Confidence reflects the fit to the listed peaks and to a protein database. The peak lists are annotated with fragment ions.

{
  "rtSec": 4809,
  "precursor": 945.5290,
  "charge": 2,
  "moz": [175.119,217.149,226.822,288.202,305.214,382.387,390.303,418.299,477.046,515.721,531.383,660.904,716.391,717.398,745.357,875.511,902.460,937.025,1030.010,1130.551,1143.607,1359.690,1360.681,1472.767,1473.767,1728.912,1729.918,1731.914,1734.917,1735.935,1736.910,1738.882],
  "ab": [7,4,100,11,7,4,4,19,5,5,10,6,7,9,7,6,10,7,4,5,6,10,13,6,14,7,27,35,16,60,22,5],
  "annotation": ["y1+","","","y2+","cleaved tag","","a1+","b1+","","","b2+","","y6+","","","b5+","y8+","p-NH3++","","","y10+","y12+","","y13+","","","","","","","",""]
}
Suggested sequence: (tmtpro)-LLSEQLGEGEIELR (almost certain, 99%)
PTMs: a TMTpro tag on the N-terminus | Order not shown by the fragments: S3-E4, G7-E8, G9-E12

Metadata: Proteins were proteolysed with trypsin. For these measurements the instrument was Orbitrap Fusion Lumos.